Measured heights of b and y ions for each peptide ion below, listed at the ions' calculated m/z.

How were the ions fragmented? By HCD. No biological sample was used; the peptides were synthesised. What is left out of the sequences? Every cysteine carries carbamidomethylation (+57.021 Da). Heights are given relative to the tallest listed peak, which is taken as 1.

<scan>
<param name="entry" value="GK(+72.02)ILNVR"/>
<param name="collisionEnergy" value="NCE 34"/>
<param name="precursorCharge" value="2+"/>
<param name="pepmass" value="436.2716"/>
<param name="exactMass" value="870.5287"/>
<peak_mz>614.398 501.314 388.230 371.229 274.187 258.145 175.119</peak_mz>
<relInt>1.00 0.64 0.14 0.07 0.05 0.49 0.39</relInt>
<ann>"y5" "y4" "y3" "b3" "y2" "b2" "y1"</ann>
</scan>

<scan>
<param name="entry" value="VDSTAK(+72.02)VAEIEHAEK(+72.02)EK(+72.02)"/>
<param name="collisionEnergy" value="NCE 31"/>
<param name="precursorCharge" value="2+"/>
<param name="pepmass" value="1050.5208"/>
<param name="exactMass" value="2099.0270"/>
<peak_mz>1752.865 1697.859 1626.822 1552.749 1426.706 1423.706 1352.669 1327.638 1256.600 1215.610 1127.558 1086.568 1014.474 1000.987 973.484 943.473 941.457 899.957 885.431 849.433 844.441 813.915 773.404 748.372 713.857 677.335 674.336 608.309 548.293 487.245 403.182 219.134 110.071</peak_mz>
<relInt>0.05 0.06 0.14 0.24 0.46 0.11 0.03 0.18 0.14 0.01 0.02 0.06 1.00 0.08 0.11 0.23 0.11 0.16 0.29 0.02 0.08 0.25 0.01 0.06 0.11 0.21 0.44 0.10 0.16 0.08 0.20 0.10 0.32</relInt>
<ann>"b15" "y13" "y12" "b14" "y11" "b13" "b12" "y10" "y9" "b11" "y8" "b10" "y7" "y16(2+)" "b9" "y15(2+)" "b16(2+)" "y14(2+)" "y6" "y13(2+)" "b8" "y12(2+)" "b7" "y5" "y11(2+)" "y4" "b6" "b11(2+)" "y3" "b9(2+)" "b4" "y1" "immonium H"</ann>
</scan>

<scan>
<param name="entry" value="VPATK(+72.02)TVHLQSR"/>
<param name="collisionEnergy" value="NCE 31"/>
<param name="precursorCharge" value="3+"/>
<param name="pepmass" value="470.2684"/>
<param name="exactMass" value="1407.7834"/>
<peak_mz>1212.670 1040.585 840.469 769.445 739.421 670.377 655.365 640.353 606.838 574.327 571.320 569.329 520.796 510.298 503.294 420.738 390.210 370.214 369.213 320.680 268.166 262.151 197.128 175.119</peak_mz>
<relInt>0.02 0.08 0.20 0.02 0.10 0.03 0.29 0.25 0.66 0.02 0.86 0.03 0.30 0.01 0.21 0.02 0.19 0.40 1.00 0.11 0.03 0.08 0.25 0.31</relInt>
<ann>"y10" "y8" "y7" "b7" "y6" "b6" "y11(2+)" "y5" "y10(2+)" "b10(2+)" "y9(2+)" "b5" "y8(2+)" "b9(2+)" "y4" "y7(2+)" "y3" "y6(2+)" "b4" "y5(2+)" "b3" "y2" "b2" "y1"</ann>
</scan>

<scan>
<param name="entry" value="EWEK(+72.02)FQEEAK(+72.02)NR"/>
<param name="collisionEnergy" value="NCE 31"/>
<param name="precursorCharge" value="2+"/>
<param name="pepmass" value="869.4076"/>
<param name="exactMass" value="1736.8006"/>
<peak_mz>1422.686 1293.643 1249.537 1178.500 1093.527 1049.457 946.459 920.415 818.400 804.886 792.356 689.358 647.325 645.288 560.315 547.267 525.232 489.278 473.733 445.172 316.129 289.162 175.119</peak_mz>
<relInt>0.19 0.35 0.01 0.01 1.00 0.03 0.68 0.01 0.59 0.01 0.03 0.31 0.02 0.05 0.38 0.03 0.01 0.22 0.01 0.18 0.19 0.26 0.22</relInt>
<ann>"y10" "y9" "b9" "b8" "y8" "b7" "y7" "b6" "y6" "y11(2+)" "b5" "y5" "y9(2+)" "b4" "y4" "y8(2+)" "b7(2+)" "y3" "y7(2+)" "b3" "b2" "y2" "y1"</ann>
</scan>

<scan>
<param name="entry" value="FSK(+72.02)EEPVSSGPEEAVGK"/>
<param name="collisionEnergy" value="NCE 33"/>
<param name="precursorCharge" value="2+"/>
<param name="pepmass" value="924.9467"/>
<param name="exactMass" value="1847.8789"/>
<peak_mz>1414.670 1285.627 1156.584 1059.532 960.463 873.431 786.399 729.378 693.309 564.266 503.282 435.224 374.240 303.203 204.134 147.113</peak_mz>
<relInt>0.15 0.20 1.00 0.05 0.35 0.19 0.19 0.14 0.07 0.15 0.08 0.15 0.10 0.10 0.21 0.06</relInt>
<ann>"y14" "y13" "y12" "y11" "y10" "y9" "y8" "y7" "b5" "b4" "y5" "b3" "y4" "y3" "y2" "y1"</ann>
</scan>

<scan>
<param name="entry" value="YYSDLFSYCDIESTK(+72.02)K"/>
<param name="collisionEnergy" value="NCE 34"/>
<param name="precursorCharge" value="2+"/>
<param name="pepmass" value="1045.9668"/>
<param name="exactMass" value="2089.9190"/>
<peak_mz>1562.741 882.903 664.351 535.309 448.277 347.229 327.134 147.113</peak_mz>
<relInt>1.00 0.55 0.89 0.83 0.51 0.66 0.52 0.78</relInt>
<ann>"y12" "y14(2+)" "y5" "y4" "y3" "y2" "b2" "y1"</ann>
</scan>

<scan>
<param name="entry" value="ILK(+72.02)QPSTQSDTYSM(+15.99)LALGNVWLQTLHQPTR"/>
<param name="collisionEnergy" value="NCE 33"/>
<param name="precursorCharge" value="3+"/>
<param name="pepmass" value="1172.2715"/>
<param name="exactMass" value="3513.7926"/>
<peak_mz>1733.945 1662.907 1549.823 1492.802 1480.732 1432.206 1378.759 1279.691 1274.137 1173.107 1093.611 980.527 852.469 831.957 751.421 640.349 638.337 555.350 501.278 427.292 373.219 227.175 175.119</peak_mz>
<relInt>0.17 0.26 0.56 0.13 0.31 0.09 0.19 0.64 0.11 0.10 0.39 0.36 0.35 0.08 0.21 0.14 0.45 0.20 0.38 1.00 0.92 0.22 0.23</relInt>
<ann>"y15" "y14" "y13" "y12" "y26(2+)" "y25(2+)" "y11" "y10" "y22(2+)" "y20(2+)" "y9" "y8" "y7" "y14(2+)" "y6" "y10(2+)" "y5" "b4" "y4" "b3" "y3" "b2" "y1"</ann>
</scan>

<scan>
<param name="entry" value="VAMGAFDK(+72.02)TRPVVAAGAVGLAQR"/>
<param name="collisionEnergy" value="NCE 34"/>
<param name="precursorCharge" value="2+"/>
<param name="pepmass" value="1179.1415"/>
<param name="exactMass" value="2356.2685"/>
<peak_mz>1208.711 1149.572 1012.590 913.521 842.484 833.492 544.320 374.215 303.178 175.119 171.113</peak_mz>
<relInt>0.59 0.19 0.10 0.15 0.14 1.00 0.10 0.07 0.06 0.48 0.07</relInt>
<ann>"y13" "b10" "y11" "y10" "y9" "y16(2+)" "y5" "y3" "y2" "y1" "b2"</ann>
</scan>

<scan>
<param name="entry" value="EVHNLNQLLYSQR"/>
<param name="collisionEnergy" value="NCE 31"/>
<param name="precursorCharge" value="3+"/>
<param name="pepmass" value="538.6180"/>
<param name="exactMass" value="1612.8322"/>
<peak_mz>1385.728 1061.574 948.490 907.500 835.406 779.441 707.347 693.368 666.357 656.338 593.304 553.273 511.275 480.220 474.749 418.206 390.210 366.177 354.177 303.178 297.156 277.140 229.118 175.119</peak_mz>
<relInt>0.01 0.01 0.11 0.03 0.28 0.09 0.12 0.03 0.88 0.01 0.07 1.00 0.03 0.10 0.03 0.19 0.37 0.06 0.06 0.23 0.03 0.08 0.06 0.37</relInt>
<ann>"y11" "b9" "b8" "y7" "b7" "y6" "b6" "y11(2+)" "y5" "b11(2+)" "b5" "y4" "y8(2+)" "b4" "b8(2+)" "b7(2+)" "y3" "b3" "b6(2+)" "y2" "b5(2+)" "y4(2+)" "b2" "y1"</ann>
</scan>